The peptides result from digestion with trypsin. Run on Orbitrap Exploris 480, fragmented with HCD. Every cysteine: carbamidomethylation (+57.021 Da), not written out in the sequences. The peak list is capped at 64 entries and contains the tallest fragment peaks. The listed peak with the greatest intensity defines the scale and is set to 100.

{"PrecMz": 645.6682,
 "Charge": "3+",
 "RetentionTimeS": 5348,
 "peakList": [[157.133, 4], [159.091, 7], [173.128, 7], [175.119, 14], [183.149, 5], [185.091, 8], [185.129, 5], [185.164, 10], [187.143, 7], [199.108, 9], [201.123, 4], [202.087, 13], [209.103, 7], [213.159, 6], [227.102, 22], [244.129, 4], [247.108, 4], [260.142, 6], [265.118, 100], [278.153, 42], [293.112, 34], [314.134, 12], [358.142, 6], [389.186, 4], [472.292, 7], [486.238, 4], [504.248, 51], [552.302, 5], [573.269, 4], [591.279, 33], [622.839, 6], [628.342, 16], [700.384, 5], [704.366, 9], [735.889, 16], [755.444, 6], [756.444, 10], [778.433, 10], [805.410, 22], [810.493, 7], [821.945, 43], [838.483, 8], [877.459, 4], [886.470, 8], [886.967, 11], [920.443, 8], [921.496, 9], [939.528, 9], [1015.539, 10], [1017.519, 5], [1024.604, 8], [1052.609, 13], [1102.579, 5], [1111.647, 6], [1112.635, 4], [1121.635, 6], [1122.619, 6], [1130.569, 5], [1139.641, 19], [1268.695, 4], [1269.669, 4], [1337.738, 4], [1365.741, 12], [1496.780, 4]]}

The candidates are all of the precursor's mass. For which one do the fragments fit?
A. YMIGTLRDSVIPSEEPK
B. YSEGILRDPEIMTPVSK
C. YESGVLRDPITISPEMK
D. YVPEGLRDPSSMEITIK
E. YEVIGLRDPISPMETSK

Option C. b and y ions that find a matching peak: 2 for A, 2 for B, 13 for C, 1 for D and 3 for E.

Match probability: 0.99
Annotated peaks: {"173.128": "int. IS-CO", "185.091": "int. SP", "185.164": "int. VL-CO", "199.108": "int. PE-CO", "201.123": "int. IS", "213.159": "int. VL", "227.102": "int. PE", "244.129": "int. SGV", "260.142": "y2-H2O+", "265.118": "a2+", "278.153": "y2+", "293.112": "b2+", "314.134": "int. SPE", "358.142": "int. PEM", "389.186": "y3-H2O+", "486.238": "y4-H2O+", "504.248": "y4+", "573.269": "y5-H2O+", "591.279": "y5+", "700.384": "y12++", "704.366": "y6+", "778.433": "y14++", "805.410": "b7+", "821.945": "y15++", "877.459": "y16-H2O++", "886.470": "y16++", "886.967": "y16++ isotope", "920.443": "b8+", "1015.539": "y9+", "1130.569": "b10+", "1269.669": "y11-NH3+"}